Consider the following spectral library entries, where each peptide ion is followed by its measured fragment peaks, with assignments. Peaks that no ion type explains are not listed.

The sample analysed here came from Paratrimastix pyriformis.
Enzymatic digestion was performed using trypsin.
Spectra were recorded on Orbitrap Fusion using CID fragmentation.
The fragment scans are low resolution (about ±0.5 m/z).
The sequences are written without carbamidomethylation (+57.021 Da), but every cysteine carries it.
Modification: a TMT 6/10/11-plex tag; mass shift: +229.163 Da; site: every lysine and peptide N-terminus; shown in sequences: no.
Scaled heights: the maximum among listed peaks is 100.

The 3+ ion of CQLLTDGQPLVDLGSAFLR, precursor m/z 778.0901
288.30 3 y2
435.24 16 y3
436.28 4 y3 iso1
506.30 7 y4
593.35 20 y5
594.68 100 y11^2
621.99 19 b9^2
631.30 10 b3
632.27 4 b3 iso1
650.46 38 y6
651.56 9 y6 iso1
678.57 28 b10^2
727.93 26 b11^2
744.46 31 b4 or y14^2
763.48 11 y7
764.63 4 y7 iso1
845.54 11 b5
846.59 6 b5 iso1
878.57 28 y8
879.50 13 y8 iso1
914.30 9 b15^2
977.73 16 y9
978.84 7 y9 iso1
1017.67 3 b7
1023.37 14 b17^2
1127.60 3 b8-H2O
1145.67 48 b8
1187.85 28 y11
Est. probability: 99%

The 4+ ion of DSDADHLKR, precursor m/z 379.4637
175.16 7 y1
261.60 43 y4^3
266.89 11 y2^2
299.90 10 y5^3
323.60 100 y6^3 or y3^2
345.15 15 b1
358.31 27 b5-H2O^2
391.94 47 y4^2
432.22 7 b2
449.35 35 y5^2
484.92 25 y6^2
547.23 40 b3
548.18 10 b3 iso1
618.31 6 b4
Est. probability: 99%